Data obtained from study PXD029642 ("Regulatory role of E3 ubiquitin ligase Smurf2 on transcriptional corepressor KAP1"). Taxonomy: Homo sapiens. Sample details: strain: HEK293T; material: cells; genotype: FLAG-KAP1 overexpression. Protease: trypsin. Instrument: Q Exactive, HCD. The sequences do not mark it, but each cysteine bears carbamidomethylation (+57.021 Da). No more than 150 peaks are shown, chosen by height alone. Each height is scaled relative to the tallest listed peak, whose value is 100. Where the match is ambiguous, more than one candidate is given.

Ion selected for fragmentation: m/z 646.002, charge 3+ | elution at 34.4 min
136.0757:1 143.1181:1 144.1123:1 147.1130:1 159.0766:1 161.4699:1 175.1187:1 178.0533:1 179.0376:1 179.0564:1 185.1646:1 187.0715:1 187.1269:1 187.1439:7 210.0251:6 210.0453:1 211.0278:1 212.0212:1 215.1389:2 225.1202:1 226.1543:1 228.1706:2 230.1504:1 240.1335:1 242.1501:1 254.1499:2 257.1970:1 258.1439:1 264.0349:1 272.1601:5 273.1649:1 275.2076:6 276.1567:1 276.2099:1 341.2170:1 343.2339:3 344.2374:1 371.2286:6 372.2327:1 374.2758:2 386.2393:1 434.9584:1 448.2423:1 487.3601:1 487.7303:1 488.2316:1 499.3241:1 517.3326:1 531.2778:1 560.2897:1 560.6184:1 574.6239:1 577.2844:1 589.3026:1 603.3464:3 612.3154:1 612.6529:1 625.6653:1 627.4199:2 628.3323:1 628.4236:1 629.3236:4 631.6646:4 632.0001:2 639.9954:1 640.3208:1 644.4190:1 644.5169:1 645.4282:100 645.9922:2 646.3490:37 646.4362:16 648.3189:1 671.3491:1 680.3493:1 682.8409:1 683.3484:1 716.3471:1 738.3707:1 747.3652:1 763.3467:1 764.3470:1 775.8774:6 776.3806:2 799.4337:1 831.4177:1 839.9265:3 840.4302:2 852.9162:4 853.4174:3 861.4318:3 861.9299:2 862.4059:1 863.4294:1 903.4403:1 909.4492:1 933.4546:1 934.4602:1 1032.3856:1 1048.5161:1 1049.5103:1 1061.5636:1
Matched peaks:
* 147.1130 = y1+
* 276.1567 = y2+
* 448.2423 = y4+
* 577.2844 = y5+
* 648.3189 = y6+
* 763.3467 = y7+
* 862.4059 = y8+
* 933.4546 = y9+
* 1061.5636 = y10+
* 531.2778 = y10++
* 682.8409 = y13++
* 747.3652 = y14++
* 775.8774 = y15++
* 861.4318 = y16++
* 574.6239 = y16+++
* 612.3154 = y17+++
* 215.1389 = b2+
* 386.2393 = b3+
* 680.3493 = b13++
* 258.1439 = y2-H2O+
* 738.3707 = y14-H2O++
* 852.9162 = y16-NH3++
* 909.4492 = y17-NH3++
* 671.3491 = b13-H2O++
* 187.1439 = a2+
* 639.9954 = prec-H2O+++
* 640.3208 = prec-NH3+++
* 612.6529 = y17+++ isotope
* 683.3484 = y13++ isotope
* 764.3470 = y7+ isotope
* 776.3806 = y15++ isotope
* 853.4174 = y16-NH3++ isotope
* 861.9299 = y16++ isotope
* 934.4602 = y9+ isotope
ID: TLK(carb)GETTTKAVDAETAEK (fairly high)
Modifications: carbamylation on K3
Elemental formula: C80H138N22O33
Monoisotopic mass: 1934.9797 Da
Matched intensity: 15%
Species: Streptococcus sp.
Precursor neutral mass: 1934.984 Da